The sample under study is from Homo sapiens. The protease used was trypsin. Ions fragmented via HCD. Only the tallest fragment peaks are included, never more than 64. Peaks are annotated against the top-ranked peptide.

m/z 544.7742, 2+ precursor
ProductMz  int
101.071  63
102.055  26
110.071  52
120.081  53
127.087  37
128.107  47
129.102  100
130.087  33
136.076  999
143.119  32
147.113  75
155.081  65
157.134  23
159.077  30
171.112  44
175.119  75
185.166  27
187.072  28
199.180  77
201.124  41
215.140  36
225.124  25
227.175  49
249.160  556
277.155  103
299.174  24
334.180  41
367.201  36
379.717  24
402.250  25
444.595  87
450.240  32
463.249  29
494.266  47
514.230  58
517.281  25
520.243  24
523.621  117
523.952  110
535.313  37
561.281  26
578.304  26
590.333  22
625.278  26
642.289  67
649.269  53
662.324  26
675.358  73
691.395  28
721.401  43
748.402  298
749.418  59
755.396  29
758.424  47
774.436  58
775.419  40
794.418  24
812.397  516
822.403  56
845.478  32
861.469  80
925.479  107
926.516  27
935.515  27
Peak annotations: 147.113 is y1 +K | 367.201 is y3 +GY | 514.230 is y4 +M(+15.99) | 642.289 is y5 +Q | 812.397 is y7 +GL | 925.479 is y8 +L | 463.249 is y8(2+) | 277.155 is b2 +YL | 334.180 is b3 +G | 129.102 is y1-H2O | 130.087 is y1-NH3 | 748.402 is y7-CH4SO | 249.160 is a2 | 143.119 is internal LG-CO | 171.112 is internal LG | 299.174 is internal GLQ | 101.071 is imm. Q | 136.076 is imm. Y
ID: YLGLQM(+15.99)GYK
Probability correct: 0.99
Modified residues: oxidation on M6
Formula: C50H77N11O14S
Mass error: -3.1 ppm
Matched intensity: 61%
Organism: Homo sapiens
Neutral mass: 1087.534 Da
Order not fixed by the main ion series: G7-Y8